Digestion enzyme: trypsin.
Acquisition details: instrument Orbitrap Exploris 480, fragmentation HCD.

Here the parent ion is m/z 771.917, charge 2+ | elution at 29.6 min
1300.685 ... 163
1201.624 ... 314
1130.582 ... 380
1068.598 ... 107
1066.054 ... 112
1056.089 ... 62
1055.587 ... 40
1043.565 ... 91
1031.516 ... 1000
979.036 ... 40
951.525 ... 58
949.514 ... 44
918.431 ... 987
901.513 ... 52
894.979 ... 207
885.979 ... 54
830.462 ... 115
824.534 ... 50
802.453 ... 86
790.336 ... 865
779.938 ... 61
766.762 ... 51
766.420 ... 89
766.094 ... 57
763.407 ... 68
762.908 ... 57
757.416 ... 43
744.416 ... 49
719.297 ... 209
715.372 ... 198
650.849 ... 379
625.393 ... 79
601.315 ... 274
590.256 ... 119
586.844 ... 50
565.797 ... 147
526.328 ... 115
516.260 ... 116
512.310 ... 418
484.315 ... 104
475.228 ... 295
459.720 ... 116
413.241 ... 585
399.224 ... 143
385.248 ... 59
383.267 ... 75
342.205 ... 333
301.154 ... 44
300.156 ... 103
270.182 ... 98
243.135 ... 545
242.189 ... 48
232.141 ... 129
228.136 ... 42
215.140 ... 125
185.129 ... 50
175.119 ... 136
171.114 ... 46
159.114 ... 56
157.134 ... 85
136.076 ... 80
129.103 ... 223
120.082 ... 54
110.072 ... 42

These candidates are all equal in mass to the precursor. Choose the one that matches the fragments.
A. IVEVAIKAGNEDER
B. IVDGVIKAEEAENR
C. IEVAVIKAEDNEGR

Final answer: C, IEVAVIKAEDNEGR.

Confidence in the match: 0.99
Assigned peaks: 1031.516 -> y9, 918.431 -> y8, 790.336 -> y7, 413.241 -> b4, 243.135 -> b2, 512.310 -> b5, 1130.582 -> y10, 650.849 -> y12++, 342.205 -> b3, 1201.624 -> y11, 475.228 -> y4, 601.315 -> y11++, 719.297 -> y6, 715.372 -> y13++, 1300.685 -> y12, 565.797 -> y10++, 399.224 -> internal-EVAV, 175.119 -> y1, 232.141 -> y2, 215.140 -> a2, 590.256 -> y5, 459.720 -> y8++, 516.260 -> y9++, 1068.598 -> b10, 484.315 -> a5, 300.156 -> internal-EVA, 270.182 -> internal-VAV, 625.393 -> b6, 383.267 -> internal-VAVI, 763.407 -> prec-NH3++, 385.248 -> a4, 762.908 -> prec-H2O++, 824.534 -> b8, 242.189 -> internal-IK, 171.114 -> internal-VA